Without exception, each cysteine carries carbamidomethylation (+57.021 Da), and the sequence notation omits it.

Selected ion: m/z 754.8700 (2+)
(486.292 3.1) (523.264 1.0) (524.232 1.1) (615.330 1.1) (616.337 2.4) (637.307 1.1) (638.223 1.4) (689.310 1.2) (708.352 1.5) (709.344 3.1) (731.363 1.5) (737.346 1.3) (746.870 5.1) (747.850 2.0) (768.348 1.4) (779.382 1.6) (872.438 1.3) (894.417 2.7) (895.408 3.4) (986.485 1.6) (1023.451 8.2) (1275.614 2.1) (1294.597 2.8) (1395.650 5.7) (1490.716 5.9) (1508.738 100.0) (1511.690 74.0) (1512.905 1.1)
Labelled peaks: 523.26 y4, 637.31 y5 +N, 708.35 y6 +A, 779.38 y7 +A, 894.42 y8 +D, 1023.45 y9 +E, 1294.60 y11 +GK(hib), 1395.65 y12 +T, 486.29 b4, 615.33 b5 +E, 872.44 b8 +DAA, 986.49 b9 +N, 1508.74 prec
Candidate: ITGK(hib)EDAANNYAR
P(correct): 0.40
Close rivals: anything else (0.60)
Observed mass: 1507.725 Da

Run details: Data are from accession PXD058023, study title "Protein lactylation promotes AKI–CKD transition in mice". Organism of origin: Mus musculus. Digest: trypsin. Run on timsTOF Pro. Peaks come from MaxQuant's processed lists, in which most multiply charged fragments are given as 1+.